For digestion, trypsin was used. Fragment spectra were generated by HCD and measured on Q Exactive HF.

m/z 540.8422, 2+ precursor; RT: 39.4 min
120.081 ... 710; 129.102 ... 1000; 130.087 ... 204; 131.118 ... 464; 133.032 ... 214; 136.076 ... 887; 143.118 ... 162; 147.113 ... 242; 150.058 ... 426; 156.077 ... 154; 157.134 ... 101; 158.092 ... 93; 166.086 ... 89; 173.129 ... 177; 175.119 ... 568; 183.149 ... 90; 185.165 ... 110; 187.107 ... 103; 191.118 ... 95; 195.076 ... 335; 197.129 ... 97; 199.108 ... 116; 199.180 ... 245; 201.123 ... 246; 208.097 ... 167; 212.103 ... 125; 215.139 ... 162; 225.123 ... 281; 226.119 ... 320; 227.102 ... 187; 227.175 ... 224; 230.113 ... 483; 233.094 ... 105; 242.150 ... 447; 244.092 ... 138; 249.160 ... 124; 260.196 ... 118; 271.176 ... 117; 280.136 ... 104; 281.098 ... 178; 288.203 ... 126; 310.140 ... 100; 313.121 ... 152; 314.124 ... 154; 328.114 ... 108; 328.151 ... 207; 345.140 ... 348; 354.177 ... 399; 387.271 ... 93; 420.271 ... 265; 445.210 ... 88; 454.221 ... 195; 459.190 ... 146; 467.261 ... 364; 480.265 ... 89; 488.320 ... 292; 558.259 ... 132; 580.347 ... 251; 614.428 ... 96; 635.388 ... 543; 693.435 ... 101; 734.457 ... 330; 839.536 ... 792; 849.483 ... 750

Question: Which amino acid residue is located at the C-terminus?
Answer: Lysine [K].

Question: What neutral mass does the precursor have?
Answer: It is 1079.670 Da, since (m/z − 1.00728) × 2 gives that value.

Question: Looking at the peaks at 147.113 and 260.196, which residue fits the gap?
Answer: The spacing of 113.083 matches leucine or isoleucine (L/I), whose residue mass is 113.084.

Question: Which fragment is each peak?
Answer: 147.113 is y1; 260.196 is y2; 614.428 is y5; 839.536 is y7; 420.271 is y7++; 242.150 is b2; 467.261 is b4; 129.102 is y1-H2O; 130.087 is y1-NH3; 225.123 is b2-NH3

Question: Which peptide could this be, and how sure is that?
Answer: IQPQQLLLK (fairly confident)

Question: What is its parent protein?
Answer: Integrin beta-1 (Itgb1, P09055), residues 114 to 122.

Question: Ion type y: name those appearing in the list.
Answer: y1, y2, y5 and y7.